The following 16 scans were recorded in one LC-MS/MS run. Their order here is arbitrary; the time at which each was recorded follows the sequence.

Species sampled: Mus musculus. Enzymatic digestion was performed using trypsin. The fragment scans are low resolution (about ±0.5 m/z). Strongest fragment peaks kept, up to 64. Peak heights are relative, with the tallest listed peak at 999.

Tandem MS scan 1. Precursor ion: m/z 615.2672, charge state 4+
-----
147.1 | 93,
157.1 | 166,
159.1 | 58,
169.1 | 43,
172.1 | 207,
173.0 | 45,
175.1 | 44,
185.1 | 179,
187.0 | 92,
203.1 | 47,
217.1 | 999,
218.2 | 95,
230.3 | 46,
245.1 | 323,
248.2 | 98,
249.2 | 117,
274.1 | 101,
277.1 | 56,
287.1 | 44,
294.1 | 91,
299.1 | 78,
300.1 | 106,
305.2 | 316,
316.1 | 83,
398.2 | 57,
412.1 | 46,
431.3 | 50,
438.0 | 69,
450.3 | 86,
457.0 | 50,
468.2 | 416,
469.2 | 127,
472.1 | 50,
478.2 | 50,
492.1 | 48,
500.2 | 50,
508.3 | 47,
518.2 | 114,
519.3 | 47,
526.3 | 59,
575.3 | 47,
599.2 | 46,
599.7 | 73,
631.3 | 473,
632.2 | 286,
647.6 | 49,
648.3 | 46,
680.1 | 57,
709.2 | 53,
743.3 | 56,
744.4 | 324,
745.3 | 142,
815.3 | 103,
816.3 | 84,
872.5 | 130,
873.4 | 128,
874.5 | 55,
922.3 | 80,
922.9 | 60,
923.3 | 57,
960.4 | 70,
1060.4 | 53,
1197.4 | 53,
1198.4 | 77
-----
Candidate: MLADSPPQDHSC[Carbamidomethyl]C[Carbamidomethyl]SGALYYGTK (confidence 99%)
Peak assignments: 147.1 y1+, 248.2 y2+, 305.2 y3+, 468.2 y4+, 631.3 y5+, 744.4 y6+, 815.3 y7+, 872.5 y8+, 922.3 y16++, 245.1 b2+, 316.1 b3+, 431.3 b4+, 518.2 b5+, 287.1 y3-H2O+, 450.3 y4-H2O+, 743.3 y13-H2O++, 500.2 b5-H2O+, 217.1 a2+, 469.2 y4+ isotope, 519.3 b5+ isotope, 745.3 y6+ isotope
Elution time: 75.5 minutes

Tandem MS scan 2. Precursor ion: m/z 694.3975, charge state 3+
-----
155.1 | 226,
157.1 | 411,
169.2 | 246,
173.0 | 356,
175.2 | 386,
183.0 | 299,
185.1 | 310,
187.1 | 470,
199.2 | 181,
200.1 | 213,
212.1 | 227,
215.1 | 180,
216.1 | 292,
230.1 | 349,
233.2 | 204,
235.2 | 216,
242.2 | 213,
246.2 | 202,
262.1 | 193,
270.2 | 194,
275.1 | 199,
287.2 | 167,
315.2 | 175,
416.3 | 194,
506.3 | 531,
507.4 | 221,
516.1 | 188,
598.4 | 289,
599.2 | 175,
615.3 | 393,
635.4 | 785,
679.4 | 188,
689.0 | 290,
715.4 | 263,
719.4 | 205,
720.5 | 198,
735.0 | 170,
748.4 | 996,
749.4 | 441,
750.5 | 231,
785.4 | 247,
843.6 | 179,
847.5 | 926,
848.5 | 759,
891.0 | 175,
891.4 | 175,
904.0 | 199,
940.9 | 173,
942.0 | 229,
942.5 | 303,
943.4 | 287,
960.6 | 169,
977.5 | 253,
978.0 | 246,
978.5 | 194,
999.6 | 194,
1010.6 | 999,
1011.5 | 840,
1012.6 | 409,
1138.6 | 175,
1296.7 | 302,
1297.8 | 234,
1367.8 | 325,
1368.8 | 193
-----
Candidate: KATSQVVAGTKYVIEFIAR (confidence 99%)
Peak assignments: 175.2 y1+, 246.2 y2+, 506.3 y4+, 635.4 y5+, 748.4 y6+, 847.5 y7+, 1010.6 y8+, 1138.6 y9+, 1296.7 y11+, 1367.8 y12+, 891.0 y16++, 977.5 y18++, 200.1 b2+, 615.3 b6+, 785.4 b8+, 157.1 y1-H2O+, 183.0 b2-NH3+, 507.4 y4+ isotope, 749.4 y6+ isotope, 1297.8 y11+ isotope, 1368.8 y12+ isotope
Elution time: 115.1 minutes

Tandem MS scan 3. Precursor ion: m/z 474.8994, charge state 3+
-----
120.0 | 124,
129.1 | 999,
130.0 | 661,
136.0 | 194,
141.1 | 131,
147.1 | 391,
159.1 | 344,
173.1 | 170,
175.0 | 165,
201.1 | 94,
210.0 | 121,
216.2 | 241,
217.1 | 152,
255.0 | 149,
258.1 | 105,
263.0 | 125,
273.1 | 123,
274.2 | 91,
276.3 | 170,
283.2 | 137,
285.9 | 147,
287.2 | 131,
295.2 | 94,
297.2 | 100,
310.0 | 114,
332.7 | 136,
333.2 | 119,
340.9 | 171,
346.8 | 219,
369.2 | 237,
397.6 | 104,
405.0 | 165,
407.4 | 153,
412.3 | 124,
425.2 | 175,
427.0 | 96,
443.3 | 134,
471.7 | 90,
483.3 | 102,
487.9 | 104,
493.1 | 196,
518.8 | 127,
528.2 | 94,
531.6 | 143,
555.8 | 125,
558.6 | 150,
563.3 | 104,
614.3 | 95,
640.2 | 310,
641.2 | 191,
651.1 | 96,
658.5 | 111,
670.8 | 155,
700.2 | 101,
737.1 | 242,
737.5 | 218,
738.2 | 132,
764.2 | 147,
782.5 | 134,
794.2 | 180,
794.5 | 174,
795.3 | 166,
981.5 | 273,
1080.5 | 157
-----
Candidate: AGSKVWGPFC[Carbamidomethyl]GEK (confidence 99%)
Peak assignments: 147.1 y1+, 276.3 y2+, 333.2 y3+, 493.1 y4+, 640.2 y5+, 737.5 y6+, 369.2 y6++, 794.2 y7+, 129.1 b2+, 216.2 b3+, 443.3 b5+, 258.1 y2-H2O+, 425.2 b5-H2O+, 120.0 imm. F, 159.1 imm. W
Elution time: 63.5 minutes

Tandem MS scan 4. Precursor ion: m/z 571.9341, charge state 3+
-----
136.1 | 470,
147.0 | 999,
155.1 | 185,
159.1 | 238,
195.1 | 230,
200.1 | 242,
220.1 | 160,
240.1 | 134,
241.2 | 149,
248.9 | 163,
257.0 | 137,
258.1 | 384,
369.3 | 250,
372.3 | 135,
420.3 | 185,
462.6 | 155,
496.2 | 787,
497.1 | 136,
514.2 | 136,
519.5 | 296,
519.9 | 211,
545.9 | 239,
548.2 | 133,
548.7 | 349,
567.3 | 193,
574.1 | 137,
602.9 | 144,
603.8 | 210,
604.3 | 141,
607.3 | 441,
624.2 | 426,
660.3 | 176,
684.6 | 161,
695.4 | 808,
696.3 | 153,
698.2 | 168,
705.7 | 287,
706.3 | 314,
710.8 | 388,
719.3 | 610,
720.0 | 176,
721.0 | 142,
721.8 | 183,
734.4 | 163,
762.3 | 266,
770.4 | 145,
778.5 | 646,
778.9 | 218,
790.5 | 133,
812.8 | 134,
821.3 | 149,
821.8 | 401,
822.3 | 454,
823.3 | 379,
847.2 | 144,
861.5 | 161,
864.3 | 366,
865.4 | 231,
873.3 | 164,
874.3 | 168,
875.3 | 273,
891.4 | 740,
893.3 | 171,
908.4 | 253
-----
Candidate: ASC[Carbamidomethyl]ERDATKAQGYEK (confidence 99%)
Peak assignments: 147.0 y1+, 496.2 y4+, 624.2 y5+, 695.4 y6+, 462.6 y8++, 698.2 y12++, 778.5 y13++, 822.3 y14++, 159.1 b2+, 604.3 b5+, 719.3 b6+, 891.4 b8+, 545.9 b10++, 720.0 b13++, 710.8 b13-H2O++, 136.1 imm. Y, 497.1 y4+ isotope, 696.3 y6+ isotope
Elution time: 22.1 minutes

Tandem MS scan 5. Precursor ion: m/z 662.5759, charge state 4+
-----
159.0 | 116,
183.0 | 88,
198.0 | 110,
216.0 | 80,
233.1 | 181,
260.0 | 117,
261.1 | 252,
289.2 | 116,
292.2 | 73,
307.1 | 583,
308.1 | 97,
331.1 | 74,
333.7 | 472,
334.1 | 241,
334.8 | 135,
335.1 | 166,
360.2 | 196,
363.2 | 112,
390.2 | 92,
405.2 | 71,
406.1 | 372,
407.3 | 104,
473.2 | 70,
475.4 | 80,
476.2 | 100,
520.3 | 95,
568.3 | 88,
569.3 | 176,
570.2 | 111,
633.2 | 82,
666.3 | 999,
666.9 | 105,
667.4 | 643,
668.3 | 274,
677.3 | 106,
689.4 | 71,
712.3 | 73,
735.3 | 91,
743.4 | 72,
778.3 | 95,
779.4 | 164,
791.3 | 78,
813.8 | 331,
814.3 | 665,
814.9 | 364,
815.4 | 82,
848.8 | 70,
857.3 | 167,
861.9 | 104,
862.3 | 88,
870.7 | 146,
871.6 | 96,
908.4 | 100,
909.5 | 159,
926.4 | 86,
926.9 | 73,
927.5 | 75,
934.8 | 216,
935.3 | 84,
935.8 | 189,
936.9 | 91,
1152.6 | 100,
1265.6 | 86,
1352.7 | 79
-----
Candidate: ASGFLKWRENYC[Carbamidomethyl]NLELPYVC[Carbamidomethyl]K (confidence 99%)
Peak assignments: 307.1 y2+, 406.1 y3+, 569.3 y4+, 666.3 y5+, 333.7 y5++, 779.4 y6+, 390.2 y6++, 908.4 y7+, 568.3 y9++, 216.0 b3+, 363.2 b4+, 476.2 b5+, 1352.7 b11+, 677.3 b11++, 814.3 b13++, 870.7 b14++, 934.8 b15++, 289.2 y2-H2O+, 198.0 b3-H2O+, 861.9 b14-NH3++ or b14-H2O++, 407.3 y3+ isotope
Elution time: 118.7 minutes

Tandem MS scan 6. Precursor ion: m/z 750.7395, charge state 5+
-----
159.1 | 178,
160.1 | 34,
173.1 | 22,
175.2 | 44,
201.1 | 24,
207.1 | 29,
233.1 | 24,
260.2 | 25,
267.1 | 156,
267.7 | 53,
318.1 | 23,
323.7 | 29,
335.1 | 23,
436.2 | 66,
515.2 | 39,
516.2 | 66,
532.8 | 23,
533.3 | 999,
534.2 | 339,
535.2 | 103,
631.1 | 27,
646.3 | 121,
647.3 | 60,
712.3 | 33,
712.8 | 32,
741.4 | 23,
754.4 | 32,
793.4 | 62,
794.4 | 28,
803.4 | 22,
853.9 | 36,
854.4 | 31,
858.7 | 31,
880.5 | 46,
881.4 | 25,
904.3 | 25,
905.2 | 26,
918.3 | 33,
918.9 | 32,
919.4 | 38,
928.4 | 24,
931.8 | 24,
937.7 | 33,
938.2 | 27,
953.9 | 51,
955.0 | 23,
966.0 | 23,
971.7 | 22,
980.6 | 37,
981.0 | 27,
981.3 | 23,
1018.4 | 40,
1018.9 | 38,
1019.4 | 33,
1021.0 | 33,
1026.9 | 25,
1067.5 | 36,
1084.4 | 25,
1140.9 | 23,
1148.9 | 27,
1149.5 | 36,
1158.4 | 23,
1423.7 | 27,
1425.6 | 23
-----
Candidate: ATFGC[Carbamidomethyl]HETYKLDGPEEAEC[Carbamidomethyl]TKTGTWSFLPTC[Carbamidomethyl]R (confidence 99%)
Peak assignments: 175.2 y1+, 335.1 y2+, 436.2 y3+, 533.3 y4+, 267.1 y4++, 646.3 y5+, 323.7 y5++, 793.4 y6+, 880.5 y7+, 173.1 b2+, 803.4 b7+, 1067.5 b9+, 853.9 b15++, 953.9 b17++, 1018.4 b18++, 1148.9 b20++, 515.2 y4-H2O+, 516.2 y4-NH3+, 159.1 imm. W, 534.2 y4+ isotope, 647.3 y5+ isotope, 794.4 y6+ isotope, 881.4 y7+ isotope
Elution time: 108.7 minutes

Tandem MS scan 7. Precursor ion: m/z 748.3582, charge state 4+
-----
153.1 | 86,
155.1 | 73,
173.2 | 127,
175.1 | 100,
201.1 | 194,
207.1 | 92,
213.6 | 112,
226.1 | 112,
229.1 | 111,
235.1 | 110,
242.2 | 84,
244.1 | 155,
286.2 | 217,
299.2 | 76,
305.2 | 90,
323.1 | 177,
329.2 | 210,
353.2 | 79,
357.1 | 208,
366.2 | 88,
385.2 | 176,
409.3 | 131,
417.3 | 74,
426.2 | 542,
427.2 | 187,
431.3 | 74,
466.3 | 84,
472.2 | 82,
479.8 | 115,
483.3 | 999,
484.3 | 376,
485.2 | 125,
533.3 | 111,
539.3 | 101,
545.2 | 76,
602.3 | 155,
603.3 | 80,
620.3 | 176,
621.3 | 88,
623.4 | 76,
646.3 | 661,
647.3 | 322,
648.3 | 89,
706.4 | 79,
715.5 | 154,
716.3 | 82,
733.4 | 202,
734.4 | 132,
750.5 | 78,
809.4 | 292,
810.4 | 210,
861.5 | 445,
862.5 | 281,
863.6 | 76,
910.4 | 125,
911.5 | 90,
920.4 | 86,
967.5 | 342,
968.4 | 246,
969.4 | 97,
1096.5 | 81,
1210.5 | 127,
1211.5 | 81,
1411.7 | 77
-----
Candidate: GQHPLSIQPMGVSFTAENEGTYYGPPGR (confidence 99%)
Peak assignments: 175.1 y1+, 329.2 y3+, 426.2 y4+, 213.6 y4++, 483.3 y5+, 242.2 y5++, 646.3 y6+, 809.4 y7+, 910.4 y8+, 967.5 y9+, 1096.5 y10+, 1210.5 y11+, 323.1 b3+, 533.3 b5+, 620.3 b6+, 733.4 b7+, 861.5 b8+, 431.3 b8++, 479.8 b9++, 545.2 b10++, 623.4 b12++, 409.3 y4-NH3+, 466.3 y5-NH3+, 305.2 b3-H2O+, 602.3 b6-H2O+, 715.5 b7-H2O+, 427.2 y4+ isotope, 484.3 y5+ isotope, 621.3 b6+ isotope, 647.3 y6+ isotope, 716.3 b7-H2O+ isotope, 862.5 b8+ isotope, 911.5 y8+ isotope, 968.4 y9+ isotope, 1211.5 y11+ isotope
Elution time: 117.2 minutes

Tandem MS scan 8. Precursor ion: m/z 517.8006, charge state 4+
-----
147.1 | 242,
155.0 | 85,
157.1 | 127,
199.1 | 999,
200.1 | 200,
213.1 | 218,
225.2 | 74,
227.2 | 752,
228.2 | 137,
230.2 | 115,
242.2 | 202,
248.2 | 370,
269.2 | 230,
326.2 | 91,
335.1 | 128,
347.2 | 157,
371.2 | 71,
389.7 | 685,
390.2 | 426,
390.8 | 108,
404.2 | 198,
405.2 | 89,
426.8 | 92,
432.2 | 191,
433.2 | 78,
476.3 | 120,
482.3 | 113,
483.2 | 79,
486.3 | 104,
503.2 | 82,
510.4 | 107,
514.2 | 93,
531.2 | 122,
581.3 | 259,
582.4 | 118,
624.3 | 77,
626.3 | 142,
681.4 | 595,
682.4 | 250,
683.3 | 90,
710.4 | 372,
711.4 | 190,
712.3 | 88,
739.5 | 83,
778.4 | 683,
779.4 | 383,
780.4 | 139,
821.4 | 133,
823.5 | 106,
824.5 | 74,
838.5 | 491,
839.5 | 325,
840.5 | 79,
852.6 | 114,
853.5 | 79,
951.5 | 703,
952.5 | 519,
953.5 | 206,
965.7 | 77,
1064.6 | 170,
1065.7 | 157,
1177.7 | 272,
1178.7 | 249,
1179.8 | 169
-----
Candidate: LLLQEVRLPDLPGNYVTK (confidence 99%)
Peak assignments: 147.1 y1+, 248.2 y2+, 347.2 y3+, 510.4 y4+, 624.3 y5+, 681.4 y6+, 778.4 y7+, 389.7 y7++, 227.2 b2+, 852.6 b7+, 426.8 b7++, 965.7 b8+, 1177.7 b10+, 230.2 y2-H2O+, 199.1 a2+, 682.4 y6+ isotope, 779.4 y7+ isotope, 853.5 b7+ isotope, 1178.7 b10+ isotope
Elution time: 124.8 minutes

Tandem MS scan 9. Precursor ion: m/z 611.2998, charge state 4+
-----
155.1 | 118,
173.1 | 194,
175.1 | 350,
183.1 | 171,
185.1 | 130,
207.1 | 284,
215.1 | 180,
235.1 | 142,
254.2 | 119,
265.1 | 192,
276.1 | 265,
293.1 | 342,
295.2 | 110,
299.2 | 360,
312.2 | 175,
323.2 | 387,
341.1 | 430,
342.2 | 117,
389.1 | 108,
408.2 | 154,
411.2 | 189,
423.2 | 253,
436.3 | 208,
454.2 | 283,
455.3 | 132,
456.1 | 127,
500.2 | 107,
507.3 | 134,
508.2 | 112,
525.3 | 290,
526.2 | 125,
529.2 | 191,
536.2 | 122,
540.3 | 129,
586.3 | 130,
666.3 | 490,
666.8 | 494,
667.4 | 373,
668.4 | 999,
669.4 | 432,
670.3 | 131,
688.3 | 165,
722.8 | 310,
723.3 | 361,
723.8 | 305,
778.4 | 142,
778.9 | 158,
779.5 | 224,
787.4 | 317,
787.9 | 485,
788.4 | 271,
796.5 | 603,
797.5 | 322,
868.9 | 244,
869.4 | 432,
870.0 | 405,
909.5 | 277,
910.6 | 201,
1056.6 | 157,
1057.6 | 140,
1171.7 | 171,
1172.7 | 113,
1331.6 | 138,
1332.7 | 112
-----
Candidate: EAGTLAYYEIC[Carbamidomethyl]DFLKGAEVHR (confidence 99%)
Peak assignments: 175.1 y1+, 312.2 y2+, 411.2 y3+, 540.3 y4+, 668.4 y6+, 796.5 y7+, 909.5 y8+, 1056.6 y9+, 1171.7 y10+, 586.3 y10++, 1331.6 y11+, 666.8 y11++, 723.3 y12++, 787.4 y13++, 868.9 y14++, 869.4 b8+, 295.2 y2-NH3+, 779.5 y7-NH3+, 183.1 b2-H2O+, 341.1 b4-H2O+, 454.2 b5-H2O+, 688.3 b7-H2O+, 173.1 a2+, 525.3 b6-H2O+ or y13+++, 778.4 y13-H2O++ or y7-H2O+, 669.4 y6+ isotope, 797.5 y7+ isotope, 910.6 y8+ isotope, 1172.7 y10+ isotope, 1332.7 y11+ isotope
Elution time: 127.0 minutes

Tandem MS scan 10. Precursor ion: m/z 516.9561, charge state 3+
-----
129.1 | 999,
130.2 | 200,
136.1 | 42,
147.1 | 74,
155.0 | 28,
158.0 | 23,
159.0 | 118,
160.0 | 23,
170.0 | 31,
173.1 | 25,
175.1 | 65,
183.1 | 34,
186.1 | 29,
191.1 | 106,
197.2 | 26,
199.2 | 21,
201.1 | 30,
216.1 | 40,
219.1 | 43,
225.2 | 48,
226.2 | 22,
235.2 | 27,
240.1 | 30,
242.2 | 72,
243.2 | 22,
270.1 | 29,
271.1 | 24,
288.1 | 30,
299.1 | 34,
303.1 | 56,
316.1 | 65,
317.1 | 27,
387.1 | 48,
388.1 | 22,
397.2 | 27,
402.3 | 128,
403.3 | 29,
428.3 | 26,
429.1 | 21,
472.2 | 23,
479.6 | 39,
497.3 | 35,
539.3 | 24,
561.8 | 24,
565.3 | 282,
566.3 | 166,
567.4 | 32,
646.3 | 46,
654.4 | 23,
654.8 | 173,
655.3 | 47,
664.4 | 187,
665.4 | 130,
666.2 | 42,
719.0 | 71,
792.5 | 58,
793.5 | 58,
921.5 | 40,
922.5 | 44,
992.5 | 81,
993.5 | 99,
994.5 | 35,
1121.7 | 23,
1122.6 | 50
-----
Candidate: LKWEAEKVYVQR (confidence 99%)
Peak assignments: 175.1 y1+, 303.1 y2+, 402.3 y3+, 565.3 y4+, 664.4 y5+, 792.5 y6+, 921.5 y7+, 992.5 y8+, 1121.7 y9+, 654.8 y10++, 242.2 b2+, 428.3 b3+, 225.2 b2-NH3+, 539.3 b4-H2O+, 129.1 y3-NH3+++ or y3-H2O+++, 136.1 imm. Y, 159.0 imm. W, 403.3 y3+ isotope
Elution time: 61.4 minutes

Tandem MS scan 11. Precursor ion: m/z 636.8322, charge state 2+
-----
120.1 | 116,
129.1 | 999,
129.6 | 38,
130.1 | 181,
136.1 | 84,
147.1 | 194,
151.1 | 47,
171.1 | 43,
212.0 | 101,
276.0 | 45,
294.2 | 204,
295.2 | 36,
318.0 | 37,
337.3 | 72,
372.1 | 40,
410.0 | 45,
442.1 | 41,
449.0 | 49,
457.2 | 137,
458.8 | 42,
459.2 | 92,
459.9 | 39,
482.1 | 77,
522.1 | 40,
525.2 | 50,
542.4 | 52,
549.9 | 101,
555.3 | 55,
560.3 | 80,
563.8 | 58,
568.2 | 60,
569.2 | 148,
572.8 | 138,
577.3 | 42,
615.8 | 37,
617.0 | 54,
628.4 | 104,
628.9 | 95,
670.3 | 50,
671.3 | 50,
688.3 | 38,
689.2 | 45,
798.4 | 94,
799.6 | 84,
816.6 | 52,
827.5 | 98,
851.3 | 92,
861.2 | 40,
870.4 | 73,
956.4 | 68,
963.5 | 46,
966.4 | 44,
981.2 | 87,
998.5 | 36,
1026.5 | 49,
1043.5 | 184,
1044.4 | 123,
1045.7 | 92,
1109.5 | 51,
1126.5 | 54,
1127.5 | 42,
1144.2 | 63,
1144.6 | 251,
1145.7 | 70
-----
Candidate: KTSENKQYFK (confidence 99%)
Peak assignments: 147.1 y1+, 294.2 y2+, 457.2 y3+, 827.5 y6+, 956.4 y7+, 1043.5 y8+, 1144.6 y9+, 572.8 y9++, 560.3 b5+, 688.3 b6+, 129.1 y1-H2O+, 568.2 y4-NH3+, 1026.5 y8-NH3+, 212.0 b2-H2O+, 670.3 b6-H2O+, 798.4 b7-H2O+, 1109.5 b9-NH3+, 120.1 imm. F, 136.1 imm. Y, 1044.4 y8+ isotope, 1145.7 y9+ isotope
Elution time: 19.9 minutes

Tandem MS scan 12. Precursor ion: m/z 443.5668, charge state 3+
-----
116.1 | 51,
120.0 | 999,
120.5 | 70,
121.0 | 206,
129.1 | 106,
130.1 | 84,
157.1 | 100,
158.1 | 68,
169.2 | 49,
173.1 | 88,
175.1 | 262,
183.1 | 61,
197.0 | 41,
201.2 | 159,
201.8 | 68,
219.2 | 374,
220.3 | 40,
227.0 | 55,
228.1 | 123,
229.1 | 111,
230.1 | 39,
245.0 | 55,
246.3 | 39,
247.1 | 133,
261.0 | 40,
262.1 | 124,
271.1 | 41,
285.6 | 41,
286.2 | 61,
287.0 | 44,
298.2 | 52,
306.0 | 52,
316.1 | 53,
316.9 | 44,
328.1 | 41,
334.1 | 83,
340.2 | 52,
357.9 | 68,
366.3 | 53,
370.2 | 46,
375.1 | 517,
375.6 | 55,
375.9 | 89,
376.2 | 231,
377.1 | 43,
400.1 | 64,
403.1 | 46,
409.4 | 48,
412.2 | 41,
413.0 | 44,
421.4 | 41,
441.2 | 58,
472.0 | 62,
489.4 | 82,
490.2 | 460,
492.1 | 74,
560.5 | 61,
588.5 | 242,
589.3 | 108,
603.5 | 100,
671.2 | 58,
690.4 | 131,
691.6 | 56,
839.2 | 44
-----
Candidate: FVSSAFSLDLSR (confidence 99%)
Peak assignments: 175.1 y1+, 262.1 y2+, 375.1 y3+, 490.2 y4+, 603.5 y5+, 690.4 y6+, 247.1 b2+, 334.1 b3+, 421.4 b4+, 492.1 b5+, 157.1 y1-H2O+, 489.4 y9-H2O++, 316.1 b3-H2O+, 219.2 a2+, 120.0 imm. F, 691.6 y6+ isotope
Elution time: 115.5 minutes

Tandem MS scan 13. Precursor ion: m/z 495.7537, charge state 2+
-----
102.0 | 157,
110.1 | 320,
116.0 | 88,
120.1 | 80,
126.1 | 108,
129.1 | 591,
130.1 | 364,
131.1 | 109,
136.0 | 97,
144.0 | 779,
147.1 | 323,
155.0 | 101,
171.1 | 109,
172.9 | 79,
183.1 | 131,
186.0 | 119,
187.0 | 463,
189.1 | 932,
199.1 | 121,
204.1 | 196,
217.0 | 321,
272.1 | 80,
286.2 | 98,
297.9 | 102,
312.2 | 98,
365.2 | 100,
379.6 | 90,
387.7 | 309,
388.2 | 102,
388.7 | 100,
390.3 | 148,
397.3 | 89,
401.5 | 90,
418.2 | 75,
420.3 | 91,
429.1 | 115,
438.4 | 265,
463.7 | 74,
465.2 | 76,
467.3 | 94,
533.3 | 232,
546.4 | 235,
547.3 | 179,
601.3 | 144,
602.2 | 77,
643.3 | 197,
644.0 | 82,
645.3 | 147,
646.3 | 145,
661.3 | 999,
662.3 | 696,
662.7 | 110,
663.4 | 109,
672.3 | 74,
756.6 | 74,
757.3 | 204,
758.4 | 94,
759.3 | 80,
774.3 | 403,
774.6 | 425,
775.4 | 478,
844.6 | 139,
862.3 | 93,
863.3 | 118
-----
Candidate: DTIDRWGK (confidence 99%)
Peak assignments: 147.1 y1+, 204.1 y2+, 390.3 y3+, 546.4 y4+, 661.3 y5+, 774.3 y6+, 387.7 y6++, 438.4 y7++, 217.0 b2+, 601.3 b5+, 129.1 y1-H2O+, 186.0 y2-H2O+, 199.1 b2-H2O+, 312.2 b3-H2O+, 189.1 a2+
Elution time: 41.6 minutes

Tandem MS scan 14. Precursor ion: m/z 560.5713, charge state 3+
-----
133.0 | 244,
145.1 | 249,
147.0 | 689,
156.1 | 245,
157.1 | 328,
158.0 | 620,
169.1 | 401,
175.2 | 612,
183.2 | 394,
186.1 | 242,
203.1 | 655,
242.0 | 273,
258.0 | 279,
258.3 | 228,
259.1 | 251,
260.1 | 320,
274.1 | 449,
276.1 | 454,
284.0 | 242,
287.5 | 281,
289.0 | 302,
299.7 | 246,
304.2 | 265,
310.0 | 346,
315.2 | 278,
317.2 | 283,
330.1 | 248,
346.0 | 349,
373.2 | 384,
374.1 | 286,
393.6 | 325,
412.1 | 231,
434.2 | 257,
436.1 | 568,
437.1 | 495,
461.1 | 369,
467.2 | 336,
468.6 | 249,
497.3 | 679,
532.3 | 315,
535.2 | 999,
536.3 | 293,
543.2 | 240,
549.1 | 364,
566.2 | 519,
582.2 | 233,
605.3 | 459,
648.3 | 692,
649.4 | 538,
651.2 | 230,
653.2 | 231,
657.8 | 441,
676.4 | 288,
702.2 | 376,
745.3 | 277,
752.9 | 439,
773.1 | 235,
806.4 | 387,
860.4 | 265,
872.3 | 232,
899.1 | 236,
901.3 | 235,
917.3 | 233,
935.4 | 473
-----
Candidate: SDAC[Carbamidomethyl]QGDSGGPLVC[Carbamidomethyl]EK (confidence 99%)
Peak assignments: 147.0 y1+, 276.1 y2+, 436.1 y3+, 535.2 y4+, 648.3 y5+, 745.3 y6+, 373.2 y6++, 203.1 b2+, 274.1 b3+, 434.2 b4+, 468.6 b10++, 536.3 y4+ isotope
Elution time: 48.4 minutes

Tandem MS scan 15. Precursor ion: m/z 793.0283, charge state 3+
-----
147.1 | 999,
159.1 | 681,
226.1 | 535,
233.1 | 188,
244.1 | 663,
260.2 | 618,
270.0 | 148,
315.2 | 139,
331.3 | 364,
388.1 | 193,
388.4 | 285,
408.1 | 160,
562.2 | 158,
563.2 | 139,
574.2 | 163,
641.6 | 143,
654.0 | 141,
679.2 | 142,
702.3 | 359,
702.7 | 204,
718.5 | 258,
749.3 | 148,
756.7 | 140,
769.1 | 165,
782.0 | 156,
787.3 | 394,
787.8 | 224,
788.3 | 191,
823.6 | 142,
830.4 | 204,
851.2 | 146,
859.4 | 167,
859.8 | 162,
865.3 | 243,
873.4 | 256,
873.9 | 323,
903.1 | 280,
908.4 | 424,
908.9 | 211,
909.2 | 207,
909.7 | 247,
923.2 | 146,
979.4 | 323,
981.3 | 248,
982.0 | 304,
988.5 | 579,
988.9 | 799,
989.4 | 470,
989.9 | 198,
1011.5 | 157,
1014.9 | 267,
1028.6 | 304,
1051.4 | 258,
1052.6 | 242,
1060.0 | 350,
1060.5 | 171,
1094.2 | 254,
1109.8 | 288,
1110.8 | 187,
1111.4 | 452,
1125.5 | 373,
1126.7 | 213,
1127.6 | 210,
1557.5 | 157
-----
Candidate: GTDKC[Carbamidomethyl]AC[Carbamidomethyl]SSREPYFGSWGALK (confidence 99%)
Peak assignments: 147.1 y1+, 260.2 y2+, 331.3 y3+, 388.4 y4+, 574.2 y5+, 718.5 y7+, 865.3 y8+, 1028.6 y9+, 1125.5 y10+, 749.3 y13++, 873.4 y15++, 908.4 y16++, 988.9 y17++, 702.3 y18+++, 756.7 b13++, 830.4 b14++, 1011.5 y9-NH3+, 1014.9 b18-H2O++, 562.2 b5+ or b10++, 787.3 parent-H2O+++, 1126.7 y10+ isotope
Elution time: 82.8 minutes

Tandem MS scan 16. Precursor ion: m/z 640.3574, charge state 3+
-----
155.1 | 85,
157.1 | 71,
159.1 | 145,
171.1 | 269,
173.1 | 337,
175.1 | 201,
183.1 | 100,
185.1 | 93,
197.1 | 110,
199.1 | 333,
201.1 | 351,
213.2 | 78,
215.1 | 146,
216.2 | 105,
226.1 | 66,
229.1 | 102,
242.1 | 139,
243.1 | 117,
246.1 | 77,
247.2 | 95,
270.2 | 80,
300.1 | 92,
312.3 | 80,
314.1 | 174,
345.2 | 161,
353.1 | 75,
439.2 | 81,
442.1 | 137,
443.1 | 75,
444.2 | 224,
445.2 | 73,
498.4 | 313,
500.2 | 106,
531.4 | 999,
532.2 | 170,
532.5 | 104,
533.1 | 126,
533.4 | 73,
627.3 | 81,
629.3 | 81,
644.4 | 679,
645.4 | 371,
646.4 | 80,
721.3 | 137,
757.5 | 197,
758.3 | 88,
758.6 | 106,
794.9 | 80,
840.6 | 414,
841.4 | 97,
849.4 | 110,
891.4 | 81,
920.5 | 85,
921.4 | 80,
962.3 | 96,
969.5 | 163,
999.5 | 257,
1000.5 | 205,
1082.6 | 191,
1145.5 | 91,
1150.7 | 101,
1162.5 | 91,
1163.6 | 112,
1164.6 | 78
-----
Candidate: AEIQLSKNDYIISVVAR (confidence 99%)
Peak assignments: 175.1 y1+, 246.1 y2+, 345.2 y3+, 444.2 y4+, 531.4 y5+, 644.4 y6+, 757.5 y7+, 920.5 y8+, 201.1 b2+, 314.1 b3+, 442.1 b4+, 999.5 b9+, 500.2 b9++, 1162.5 b10+, 157.1 y1-H2O+, 229.1 y2-NH3+, 183.1 b2-H2O+, 629.3 b11-H2O++, 173.1 a2+, 445.2 y4+ isotope, 645.4 y6+ isotope, 1000.5 b9+ isotope
Elution time: 111.9 minutes